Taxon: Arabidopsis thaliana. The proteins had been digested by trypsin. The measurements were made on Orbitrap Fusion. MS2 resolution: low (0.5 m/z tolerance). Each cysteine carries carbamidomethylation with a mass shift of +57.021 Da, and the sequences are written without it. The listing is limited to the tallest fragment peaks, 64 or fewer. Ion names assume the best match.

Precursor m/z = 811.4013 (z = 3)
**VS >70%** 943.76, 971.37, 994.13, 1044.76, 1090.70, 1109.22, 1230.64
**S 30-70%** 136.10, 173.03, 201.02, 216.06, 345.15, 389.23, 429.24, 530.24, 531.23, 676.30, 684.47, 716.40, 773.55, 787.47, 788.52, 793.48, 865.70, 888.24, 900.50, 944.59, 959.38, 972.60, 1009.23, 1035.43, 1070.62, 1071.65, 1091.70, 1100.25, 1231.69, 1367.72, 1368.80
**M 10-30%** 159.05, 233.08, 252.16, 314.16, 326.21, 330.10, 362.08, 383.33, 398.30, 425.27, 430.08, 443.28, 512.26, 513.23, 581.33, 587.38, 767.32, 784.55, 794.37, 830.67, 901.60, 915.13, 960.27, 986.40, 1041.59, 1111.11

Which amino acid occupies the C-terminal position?
Arginine, written R.

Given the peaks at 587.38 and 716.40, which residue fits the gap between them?
Subtraction gives 129.02, which matches the residue mass of glutamate (E) (129.04).

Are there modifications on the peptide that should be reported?
No.

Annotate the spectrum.
imm(Y) at 136.10, b2+ at 216.06, b3+ or y3+ at 345.15, b5-NH3+ at 530.24, y5+ at 587.38, y12++ at 684.47, y6+ at 716.40, b14++ at 767.32, y7+ at 787.47, y7+ iso1 at 788.52, y15++ at 865.70, y8+ at 900.50, y8+ iso1 at 901.60, y16++ at 915.13, y17++ at 943.76, y18++ at 994.13, y19++ or b19++ at 1044.76, y10+ at 1070.62, y10+ iso1 at 1071.65, y20++ at 1109.22, y11+ at 1230.64, y11+ iso1 at 1231.69, y12+ at 1367.72, y12+ iso1 at 1368.80

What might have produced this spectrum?
TNETTGVYAQHCVALAEELGLR
How sure: 99%

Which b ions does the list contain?
b2 and b14.

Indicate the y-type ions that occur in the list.
y5, y6, y7, y8, y10, y11, y12, y15, y16, y17, y18 and y20.

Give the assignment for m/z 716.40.
You are looking at y6+ at m/z 716.40, which corresponds to the last 6 residues (EELGLR), charge 1+.